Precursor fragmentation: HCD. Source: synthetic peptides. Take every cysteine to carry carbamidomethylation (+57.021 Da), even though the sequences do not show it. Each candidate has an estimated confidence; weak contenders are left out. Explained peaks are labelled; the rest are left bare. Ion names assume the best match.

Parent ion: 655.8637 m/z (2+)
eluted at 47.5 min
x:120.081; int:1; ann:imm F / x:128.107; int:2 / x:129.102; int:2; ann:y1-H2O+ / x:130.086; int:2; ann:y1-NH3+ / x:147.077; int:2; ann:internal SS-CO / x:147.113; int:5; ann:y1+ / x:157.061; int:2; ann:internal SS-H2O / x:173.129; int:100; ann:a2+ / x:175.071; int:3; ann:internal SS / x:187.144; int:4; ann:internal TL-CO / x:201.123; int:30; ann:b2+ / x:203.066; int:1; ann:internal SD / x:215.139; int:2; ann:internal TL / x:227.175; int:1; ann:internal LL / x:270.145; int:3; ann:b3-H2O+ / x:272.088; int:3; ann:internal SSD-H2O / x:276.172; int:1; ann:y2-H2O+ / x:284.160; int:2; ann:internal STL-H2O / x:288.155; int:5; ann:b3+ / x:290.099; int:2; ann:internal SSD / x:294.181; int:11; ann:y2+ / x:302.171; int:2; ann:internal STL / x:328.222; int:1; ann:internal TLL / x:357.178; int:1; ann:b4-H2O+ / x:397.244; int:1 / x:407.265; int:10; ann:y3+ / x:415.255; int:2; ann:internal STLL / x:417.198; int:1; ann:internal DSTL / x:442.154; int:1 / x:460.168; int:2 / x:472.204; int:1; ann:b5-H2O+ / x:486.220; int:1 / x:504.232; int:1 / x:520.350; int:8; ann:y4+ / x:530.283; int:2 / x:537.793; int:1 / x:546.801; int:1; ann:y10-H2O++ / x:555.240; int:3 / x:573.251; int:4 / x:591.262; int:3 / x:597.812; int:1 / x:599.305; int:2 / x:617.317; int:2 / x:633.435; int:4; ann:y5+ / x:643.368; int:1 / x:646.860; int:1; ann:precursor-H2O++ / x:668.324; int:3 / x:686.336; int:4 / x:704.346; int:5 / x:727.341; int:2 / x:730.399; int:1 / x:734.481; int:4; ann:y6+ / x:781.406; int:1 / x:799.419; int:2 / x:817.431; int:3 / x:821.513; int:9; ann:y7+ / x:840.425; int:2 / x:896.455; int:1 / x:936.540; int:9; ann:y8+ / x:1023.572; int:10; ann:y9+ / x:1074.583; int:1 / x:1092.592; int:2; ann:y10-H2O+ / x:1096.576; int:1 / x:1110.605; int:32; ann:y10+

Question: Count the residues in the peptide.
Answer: A total of 12 residues.

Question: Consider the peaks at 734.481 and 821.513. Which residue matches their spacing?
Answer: The gap equals 87.032 and corresponds to serine (S), which has a residue mass of 87.032.

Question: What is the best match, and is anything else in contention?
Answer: SLSSDSTLLLFK
Confidence: 99%

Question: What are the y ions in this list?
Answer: y1, y2, y3, y4, y5, y6, y7, y8, y9 and y10.

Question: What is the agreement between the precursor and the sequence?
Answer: -0.1 ppm, based on a calculated m/z of 655.8637.